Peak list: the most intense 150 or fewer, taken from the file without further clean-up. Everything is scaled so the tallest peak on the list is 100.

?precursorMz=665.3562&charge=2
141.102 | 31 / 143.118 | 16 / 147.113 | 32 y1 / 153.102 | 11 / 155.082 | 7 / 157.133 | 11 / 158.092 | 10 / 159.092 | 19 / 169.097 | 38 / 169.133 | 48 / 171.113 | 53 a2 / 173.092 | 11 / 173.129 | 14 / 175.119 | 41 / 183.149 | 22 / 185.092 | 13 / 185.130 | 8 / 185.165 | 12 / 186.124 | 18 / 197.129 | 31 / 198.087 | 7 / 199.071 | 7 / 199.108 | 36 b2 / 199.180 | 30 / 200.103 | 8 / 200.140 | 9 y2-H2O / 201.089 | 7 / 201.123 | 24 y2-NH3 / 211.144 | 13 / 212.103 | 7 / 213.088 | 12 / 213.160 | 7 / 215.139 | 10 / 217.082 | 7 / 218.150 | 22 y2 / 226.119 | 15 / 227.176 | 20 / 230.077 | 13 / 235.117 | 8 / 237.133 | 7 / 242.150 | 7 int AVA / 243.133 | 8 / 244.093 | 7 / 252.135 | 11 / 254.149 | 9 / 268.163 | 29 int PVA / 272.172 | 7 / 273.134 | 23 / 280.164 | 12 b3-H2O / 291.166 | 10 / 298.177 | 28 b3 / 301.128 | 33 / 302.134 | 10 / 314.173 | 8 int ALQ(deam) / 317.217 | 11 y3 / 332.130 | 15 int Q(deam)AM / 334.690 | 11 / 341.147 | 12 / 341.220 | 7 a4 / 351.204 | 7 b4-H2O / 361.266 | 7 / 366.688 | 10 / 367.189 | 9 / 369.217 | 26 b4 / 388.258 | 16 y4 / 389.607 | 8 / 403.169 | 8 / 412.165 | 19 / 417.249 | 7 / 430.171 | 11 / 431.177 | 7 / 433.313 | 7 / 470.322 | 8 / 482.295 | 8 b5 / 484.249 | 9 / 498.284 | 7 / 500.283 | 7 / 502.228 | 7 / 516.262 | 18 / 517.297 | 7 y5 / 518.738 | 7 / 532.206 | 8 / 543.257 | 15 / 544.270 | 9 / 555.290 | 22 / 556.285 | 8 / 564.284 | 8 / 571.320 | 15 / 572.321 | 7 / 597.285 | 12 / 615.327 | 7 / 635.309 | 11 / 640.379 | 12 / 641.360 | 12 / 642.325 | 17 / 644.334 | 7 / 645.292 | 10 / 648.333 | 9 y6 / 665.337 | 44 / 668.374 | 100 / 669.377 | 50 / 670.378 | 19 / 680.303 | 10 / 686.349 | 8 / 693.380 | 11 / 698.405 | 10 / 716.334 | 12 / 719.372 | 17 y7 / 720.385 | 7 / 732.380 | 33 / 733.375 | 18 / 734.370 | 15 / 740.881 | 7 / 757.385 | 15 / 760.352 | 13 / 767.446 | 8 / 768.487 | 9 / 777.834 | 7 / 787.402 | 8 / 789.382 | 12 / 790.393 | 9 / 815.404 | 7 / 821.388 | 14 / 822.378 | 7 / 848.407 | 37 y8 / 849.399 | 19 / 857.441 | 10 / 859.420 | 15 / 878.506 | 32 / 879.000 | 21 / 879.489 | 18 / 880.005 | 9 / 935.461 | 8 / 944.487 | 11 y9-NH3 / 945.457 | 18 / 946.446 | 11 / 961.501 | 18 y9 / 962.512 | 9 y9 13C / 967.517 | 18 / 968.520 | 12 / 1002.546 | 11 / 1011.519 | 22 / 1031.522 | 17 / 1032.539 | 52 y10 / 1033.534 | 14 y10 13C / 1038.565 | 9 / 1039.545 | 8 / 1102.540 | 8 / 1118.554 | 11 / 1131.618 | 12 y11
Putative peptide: TPVALQ(deam)AMEAVAK (high, 99%)
Modifications: deamidation on Q6
Chemical formula: C58H100N14O19S
Theoretical neutral mass: 1328.7010 Da
Error: -2.4 ppm
Intensity explained: 23%
Bonds covered: 11 of 12
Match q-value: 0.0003
From protein: 2-dehydro-3-deoxy-phosphogluconate aldolase (eda, Q1LDZ6)
Taxon: Cupriavidus metallidurans

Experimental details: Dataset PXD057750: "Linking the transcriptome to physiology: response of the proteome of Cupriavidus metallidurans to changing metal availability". Sample: Cupriavidus metallidurans CH34. Experimental condition: medium: Tris-buffered mineral salt medium with sodium gluconate. Protein cleavage by trypsin. The instrument was Orbitrap Exploris 480, and the fragmentation method was HCD.